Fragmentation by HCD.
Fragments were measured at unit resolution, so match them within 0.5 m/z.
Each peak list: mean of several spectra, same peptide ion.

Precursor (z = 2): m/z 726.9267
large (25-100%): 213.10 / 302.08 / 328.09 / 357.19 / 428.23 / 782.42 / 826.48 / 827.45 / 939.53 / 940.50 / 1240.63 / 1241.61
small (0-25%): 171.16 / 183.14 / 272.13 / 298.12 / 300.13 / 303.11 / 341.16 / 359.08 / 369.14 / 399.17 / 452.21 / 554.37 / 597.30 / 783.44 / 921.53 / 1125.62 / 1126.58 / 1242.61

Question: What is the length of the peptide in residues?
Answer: Its length is 13 residues.

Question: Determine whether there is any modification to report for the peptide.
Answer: No, nothing to report.

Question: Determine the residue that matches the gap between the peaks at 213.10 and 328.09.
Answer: Gap 114.99: aspartate (D), residue mass 115.03.

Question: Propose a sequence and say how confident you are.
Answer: VLDWLTPSIAPLK (confidence 0.99)

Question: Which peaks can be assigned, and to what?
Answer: 357.19: y_3, 826.48: y_8, 328.09: b_3, 939.53: y_9, 428.23: y_4, 827.45: y_8 M+1, 213.10: b_2, 1240.63: y_11, 940.50: y_9 M+1, 1241.61: y_11 M+1, 1125.62: y_10, 300.13: a_3, 1126.58: y_10 M+1, 921.53: y_9-H2O, 554.37: y_10-H2O++

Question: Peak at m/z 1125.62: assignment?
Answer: The ion at m/z 1125.62 is y_10, corresponding to the last 10 residues (WLTPSIAPLK), charge 1+.

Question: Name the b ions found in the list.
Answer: b2 and b3.